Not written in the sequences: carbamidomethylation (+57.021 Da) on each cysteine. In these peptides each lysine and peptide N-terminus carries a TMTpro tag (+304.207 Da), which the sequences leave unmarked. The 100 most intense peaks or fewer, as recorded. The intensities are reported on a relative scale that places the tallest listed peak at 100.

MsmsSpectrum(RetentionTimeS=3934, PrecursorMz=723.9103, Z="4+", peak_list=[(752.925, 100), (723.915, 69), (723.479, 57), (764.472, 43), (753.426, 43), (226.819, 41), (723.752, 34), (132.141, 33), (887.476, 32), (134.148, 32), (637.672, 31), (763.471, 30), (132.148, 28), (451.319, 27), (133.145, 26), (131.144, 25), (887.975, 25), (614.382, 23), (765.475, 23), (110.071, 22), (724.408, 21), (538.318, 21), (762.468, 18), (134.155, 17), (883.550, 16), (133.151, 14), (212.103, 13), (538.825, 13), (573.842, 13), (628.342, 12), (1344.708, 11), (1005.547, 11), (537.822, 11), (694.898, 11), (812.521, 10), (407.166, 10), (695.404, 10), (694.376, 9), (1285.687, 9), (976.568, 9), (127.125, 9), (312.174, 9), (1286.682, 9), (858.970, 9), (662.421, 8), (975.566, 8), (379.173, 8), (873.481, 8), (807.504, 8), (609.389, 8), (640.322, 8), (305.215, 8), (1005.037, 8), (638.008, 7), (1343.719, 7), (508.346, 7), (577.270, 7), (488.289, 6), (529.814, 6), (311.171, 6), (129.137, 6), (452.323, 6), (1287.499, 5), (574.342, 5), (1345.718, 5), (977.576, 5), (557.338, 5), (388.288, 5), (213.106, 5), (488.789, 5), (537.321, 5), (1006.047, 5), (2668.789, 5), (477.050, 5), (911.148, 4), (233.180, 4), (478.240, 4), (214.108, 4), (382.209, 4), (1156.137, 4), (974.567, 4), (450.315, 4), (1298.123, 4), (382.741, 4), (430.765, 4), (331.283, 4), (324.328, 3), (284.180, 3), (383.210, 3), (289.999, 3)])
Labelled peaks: y1+ at 451.32 | y2+ at 614.38 | y4+ at 812.52 | y5+ at 883.55 | y10++ at 694.90 | b8++ at 557.34 | b11++ at 752.93 | b13++ at 858.97 | b14++ at 887.48 | b15+++ at 637.67 | b16++ at 1005.55 | b17+++ at 694.38 | precursor++++ at 723.92 | int PN[Deamidated]GH at 407.17 | int PN[Deamidated]GHVA at 577.27 | immonium H at 110.07 | intact tag at 305.22 | reporter ion at 127.13 | reporter ion at 129.14 | reporter ion at 131.14 | reporter ion at 132.14 | reporter ion at 132.15 | reporter ion at 133.15 | reporter ion at 133.15 | reporter ion at 134.15 | reporter ion at 134.16 | y1+ 13C at 452.32 | b15+++ 13C at 638.01 | y10++ 13C at 695.40 | b11++ 13C at 753.43 | b14++ 13C at 887.98 | b16++ 13C at 1006.05
Rank 1: QGIRPGTVIYDPN[Deamidated]GHVAVVYK (highly likely)
Modified residues: deamidation on N13; Molecular formula: C120[13C]14H212N30[15N]4O36; Explained intensity: 53%; Bond coverage: 9 of 20; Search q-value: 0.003

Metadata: Digestion of the proteins employed trypsin. Instrument: Orbitrap Fusion Lumos.